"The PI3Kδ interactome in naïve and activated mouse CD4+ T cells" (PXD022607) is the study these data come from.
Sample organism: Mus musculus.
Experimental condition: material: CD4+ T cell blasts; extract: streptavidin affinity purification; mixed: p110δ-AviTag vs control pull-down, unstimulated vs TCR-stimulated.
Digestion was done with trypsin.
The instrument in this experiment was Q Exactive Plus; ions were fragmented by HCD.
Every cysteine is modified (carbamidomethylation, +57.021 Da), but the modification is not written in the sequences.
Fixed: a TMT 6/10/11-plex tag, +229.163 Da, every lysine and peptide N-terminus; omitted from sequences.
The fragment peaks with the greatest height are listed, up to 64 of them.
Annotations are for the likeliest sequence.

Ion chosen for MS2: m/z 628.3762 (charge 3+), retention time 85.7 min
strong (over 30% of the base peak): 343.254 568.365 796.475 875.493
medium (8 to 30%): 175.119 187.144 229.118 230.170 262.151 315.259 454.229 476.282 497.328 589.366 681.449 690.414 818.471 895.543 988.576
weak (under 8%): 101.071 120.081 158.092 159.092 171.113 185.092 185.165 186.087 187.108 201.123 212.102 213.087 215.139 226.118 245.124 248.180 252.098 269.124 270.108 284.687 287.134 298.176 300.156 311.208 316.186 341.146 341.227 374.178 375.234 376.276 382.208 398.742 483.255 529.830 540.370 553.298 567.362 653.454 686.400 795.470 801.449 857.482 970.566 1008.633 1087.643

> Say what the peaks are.
101.071 -> Q immonium; 158.092 -> y1-NH3+; 171.113 -> IG internal; 175.119 -> y1+; 186.087 -> GQ internal; 187.144 -> TI-CO internal; 201.123 -> IS internal; 215.139 -> TI internal; 226.118 -> PGA internal; 229.118 -> ID internal; 230.170 -> cleaved tag; 245.124 -> y2-NH3+; 262.151 -> y2+; 269.124 -> GQT-H2O internal; 287.134 -> GQT internal; 298.176 -> TIT-H2O internal; 300.156 -> AID internal; 315.259 -> a1+; 316.186 -> TIT internal; 343.254 -> b1+; 375.234 -> y3+; 454.229 -> PGAID internal; 476.282 -> y4+; 497.328 -> b3+; 540.370 -> a4+; 553.298 -> PGAIDV internal; 568.365 -> b4+; 589.366 -> y5+; 653.454 -> a5+; 681.449 -> b5+; 690.414 -> y6+; 796.475 -> b6+; 801.449 -> y7-NH3+; 818.471 -> y7+; 857.482 -> y8-H2O+; 875.493 -> y8+; 895.543 -> b7+; 970.566 -> y9-H2O+; 988.576 -> y9+; 1008.633 -> b8+; 1087.643 -> y10+

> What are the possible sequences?
LPGAIDVIGQTITISR - confident, 99%

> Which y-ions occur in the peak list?
y1, y2, y3, y4, y5, y6, y7, y8, y9 and y10.